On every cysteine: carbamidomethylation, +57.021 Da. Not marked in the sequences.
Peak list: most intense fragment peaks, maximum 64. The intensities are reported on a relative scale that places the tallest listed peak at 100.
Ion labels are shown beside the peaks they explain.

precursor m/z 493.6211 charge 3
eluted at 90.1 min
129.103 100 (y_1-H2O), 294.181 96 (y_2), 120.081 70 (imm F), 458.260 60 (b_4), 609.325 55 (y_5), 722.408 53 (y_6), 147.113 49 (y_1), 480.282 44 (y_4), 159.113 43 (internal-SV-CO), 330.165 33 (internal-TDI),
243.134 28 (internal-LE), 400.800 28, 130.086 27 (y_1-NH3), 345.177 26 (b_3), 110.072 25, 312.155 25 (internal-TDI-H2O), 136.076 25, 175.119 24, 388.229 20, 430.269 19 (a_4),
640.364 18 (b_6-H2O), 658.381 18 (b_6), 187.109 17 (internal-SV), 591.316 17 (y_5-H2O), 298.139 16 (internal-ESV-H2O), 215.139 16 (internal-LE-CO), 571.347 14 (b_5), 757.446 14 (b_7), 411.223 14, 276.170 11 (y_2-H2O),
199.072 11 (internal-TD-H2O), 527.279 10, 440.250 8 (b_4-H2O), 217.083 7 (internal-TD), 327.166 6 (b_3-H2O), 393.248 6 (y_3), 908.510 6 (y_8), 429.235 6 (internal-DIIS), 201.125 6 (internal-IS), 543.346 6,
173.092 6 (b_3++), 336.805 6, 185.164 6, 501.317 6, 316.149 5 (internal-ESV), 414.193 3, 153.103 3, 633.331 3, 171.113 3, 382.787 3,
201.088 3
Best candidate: KTDIISVLESVFK (99%)
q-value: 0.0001
Neutral mass: 1477.841 Da
Residues the ladder does not order: K1-D3

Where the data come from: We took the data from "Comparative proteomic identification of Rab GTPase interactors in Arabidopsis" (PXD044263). This sample is of Arabidopsis thaliana origin. Sample details: strain: Col-0; material: roots; treatment: naphthyl acetic acid; dose: 5 µM; time: 3 days after treatment (17 days growth); medium: 0.3x Murashige and Skoog, 1% sucrose, liquid; extract: anti-GFP co-immunoprecipitation of crosslinked microsomes. The peptides come from proteins digested with trypsin. Instrument for these spectra: Q Exactive.